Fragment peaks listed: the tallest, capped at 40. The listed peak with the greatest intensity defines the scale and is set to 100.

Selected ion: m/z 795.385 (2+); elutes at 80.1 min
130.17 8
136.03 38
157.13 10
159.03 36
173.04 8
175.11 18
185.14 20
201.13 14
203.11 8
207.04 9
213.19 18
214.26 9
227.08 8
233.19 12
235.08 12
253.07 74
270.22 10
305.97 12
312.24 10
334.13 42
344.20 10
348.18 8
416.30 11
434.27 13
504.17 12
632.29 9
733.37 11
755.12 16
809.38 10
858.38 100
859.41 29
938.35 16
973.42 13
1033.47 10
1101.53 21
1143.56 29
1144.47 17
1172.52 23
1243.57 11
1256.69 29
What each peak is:
  175.11 y1+ +R
  416.30 y4+ +GLA
  632.29 y6+ +SE
  858.38 y8+ +PE
  973.42 y9+ +D
  1143.56 y11+ +GI
  1256.69 y12+ +I
  334.13 b2+ +WM[Oxidation]
  504.17 b4+ +IG
  157.13 y1-H2O+
  859.41 y8+ isotope
  1144.47 y11+ isotope
Peptide: WM[Oxidation]IGIDPESEGLAR (very strong)
Modifications: oxidation on M2
Chemical formula: C69H108N18O23S
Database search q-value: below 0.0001
Measured neutral mass: 1588.755 Da

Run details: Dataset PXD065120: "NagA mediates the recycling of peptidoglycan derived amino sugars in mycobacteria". Organism of origin: Mycolicibacterium smegmatis. Protein cleavage by trypsin. Which instrument? Orbitrap Fusion. Low-resolution MS/MS; allow 0.5 m/z on fragment masses.